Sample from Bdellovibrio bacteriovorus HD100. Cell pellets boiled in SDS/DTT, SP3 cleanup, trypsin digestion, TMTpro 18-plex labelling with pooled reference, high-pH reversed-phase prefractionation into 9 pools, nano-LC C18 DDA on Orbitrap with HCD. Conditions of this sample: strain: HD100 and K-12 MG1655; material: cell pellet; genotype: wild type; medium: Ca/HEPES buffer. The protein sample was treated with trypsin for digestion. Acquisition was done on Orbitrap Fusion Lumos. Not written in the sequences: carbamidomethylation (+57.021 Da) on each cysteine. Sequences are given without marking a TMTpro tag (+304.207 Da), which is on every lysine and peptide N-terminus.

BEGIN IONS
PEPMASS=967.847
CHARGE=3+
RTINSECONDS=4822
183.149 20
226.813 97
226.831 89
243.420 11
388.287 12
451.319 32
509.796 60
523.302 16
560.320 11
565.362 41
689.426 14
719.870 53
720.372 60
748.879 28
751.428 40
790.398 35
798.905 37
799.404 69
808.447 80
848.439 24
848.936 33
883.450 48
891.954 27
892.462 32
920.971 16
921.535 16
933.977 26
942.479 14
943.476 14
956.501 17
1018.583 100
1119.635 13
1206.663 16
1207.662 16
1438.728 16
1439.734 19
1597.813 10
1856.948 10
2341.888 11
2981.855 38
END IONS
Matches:
1. IRDGLGEMFDGTVSTPLGGENK | 99%
PTMs: only the fixed ones
Theoretical neutral mass: 2900.5199 Da
Matched intensity: 67%
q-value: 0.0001
Protein match: UvrABC system protein B (uvrB, Q6MKS1)
Position in protein: 651-672
Neutral mass: 2900.519 Da
Residues the ladder does not order: I1-D3, G4-E7, M8-D10, G11-T12, G19-E20
Ions assigned:
- 451.319: y(1)
- 509.796: y(7)²⁺
- 523.302: b(7)²⁺
- 560.320: y(8)²⁺
- 565.362: y(2)
- 689.426: b(3)
- 719.870: b(10)²⁺
- 720.372: b(10)²⁺ iso1
- 751.428: y(4)
- 790.398: b(12)-NH3²⁺
- 798.905: b(12)²⁺
- 799.404: b(12)²⁺ iso1
- 808.447: y(5)
- 848.439: b(13)²⁺
- 848.936: b(13)²⁺ iso1
- 891.954: b(14)²⁺
- 892.462: b(14)²⁺ iso1
- 921.535: y(6)
- 942.479: b(15)²⁺
- 1018.583: y(7)
- 1119.635: y(8)
- 1206.663: y(9)
- 1207.662: y(9) iso1
- 1438.728: b(10)
- 1439.734: b(10) iso1
- 1856.948: y(15)